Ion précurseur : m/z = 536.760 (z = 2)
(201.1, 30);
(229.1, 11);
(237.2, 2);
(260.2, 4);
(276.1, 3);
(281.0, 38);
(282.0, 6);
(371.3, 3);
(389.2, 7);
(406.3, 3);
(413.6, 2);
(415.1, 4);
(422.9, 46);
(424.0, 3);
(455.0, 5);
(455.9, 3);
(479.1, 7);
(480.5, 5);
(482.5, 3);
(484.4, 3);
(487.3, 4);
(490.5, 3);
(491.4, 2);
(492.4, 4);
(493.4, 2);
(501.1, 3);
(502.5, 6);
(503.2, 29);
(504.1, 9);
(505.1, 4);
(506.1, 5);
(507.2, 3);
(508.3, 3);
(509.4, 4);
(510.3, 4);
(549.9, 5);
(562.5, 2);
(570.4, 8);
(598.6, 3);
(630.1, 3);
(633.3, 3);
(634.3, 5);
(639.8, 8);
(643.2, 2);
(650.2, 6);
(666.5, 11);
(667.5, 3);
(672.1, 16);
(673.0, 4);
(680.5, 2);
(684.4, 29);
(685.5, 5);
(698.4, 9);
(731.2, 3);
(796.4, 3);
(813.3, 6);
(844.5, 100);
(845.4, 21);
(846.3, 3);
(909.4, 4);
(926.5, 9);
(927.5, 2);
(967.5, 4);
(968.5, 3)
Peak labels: {"260.2": "y2 +LK", "570.4": "y4 +FY", "684.4": "y5 +N", "844.5": "y6 +C[+57.0215]", "422.9": "y6²⁺", "229.1": "b2 +DI", "389.2": "b3 +C[+57.0215]", "503.2": "b4 +N", "650.2": "b5 +F", "813.3": "b6 +Y", "926.5": "b7 +L", "406.3": "y3-NH3", "633.3": "b5-NH3", "909.4": "b7-NH3", "201.1": "a2", "504.1": "b4 isotope", "685.5": "y5 isotope", "845.4": "y6 isotope", "927.5": "b7 isotope"}
First choice: DIC[+57.0215]NFYLK, probability 0.99
Molecular formula: C49H73N11O14S
Bonds covered: 6 of 7
Protein: Uncharacterized protein (mhp296, Q601A6)

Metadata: Species listed for the study: Mesomycoplasma hyopneumoniae 232 and Mycoplasma feriruminatoris. Sample conditions: strain: 232; material: cells; medium: Hayflick medium without glucose with 0.5% sodium pyruvate; time: 48 h growth. The digesting enzyme was trypsin. Instrument = LTQ Orbitrap Velos; fragmentation = CID. Expect fragment mass errors of up to 0.5 m/z.